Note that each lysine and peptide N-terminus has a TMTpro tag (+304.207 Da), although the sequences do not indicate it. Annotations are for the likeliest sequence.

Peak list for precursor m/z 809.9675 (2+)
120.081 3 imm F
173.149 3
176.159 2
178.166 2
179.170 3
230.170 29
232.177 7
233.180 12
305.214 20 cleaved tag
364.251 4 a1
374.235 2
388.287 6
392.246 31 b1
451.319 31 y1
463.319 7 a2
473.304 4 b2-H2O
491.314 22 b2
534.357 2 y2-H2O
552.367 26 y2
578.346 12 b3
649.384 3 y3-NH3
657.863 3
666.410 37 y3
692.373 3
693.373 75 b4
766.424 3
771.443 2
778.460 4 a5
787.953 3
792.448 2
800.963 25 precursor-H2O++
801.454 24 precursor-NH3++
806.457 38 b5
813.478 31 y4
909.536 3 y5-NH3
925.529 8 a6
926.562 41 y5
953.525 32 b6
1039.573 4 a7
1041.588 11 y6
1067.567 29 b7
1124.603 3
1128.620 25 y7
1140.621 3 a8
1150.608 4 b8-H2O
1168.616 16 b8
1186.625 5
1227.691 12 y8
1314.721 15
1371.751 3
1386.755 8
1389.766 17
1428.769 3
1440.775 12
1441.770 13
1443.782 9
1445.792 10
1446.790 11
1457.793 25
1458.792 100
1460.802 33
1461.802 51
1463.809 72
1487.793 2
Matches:
#1 SVSDLFNTK (confidence 0.99)
Mods: only the fixed ones; Formula: C60[13C]14H121N13[15N]4O22; Explained intensity: 55%; Bond coverage: 8 of 8; Protein: Nesprin-2 (SYNE2, Q8WXH0); Precursor neutral mass: 1617.920 Da; Order not fixed by the main ion series: none

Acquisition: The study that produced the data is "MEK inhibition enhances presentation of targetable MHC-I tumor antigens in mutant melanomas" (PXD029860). The specimen is from Homo sapiens. Peptides were generated by digestion with trypsin. Fragmentation by HCD; spectra measured on Orbitrap Exploris 480.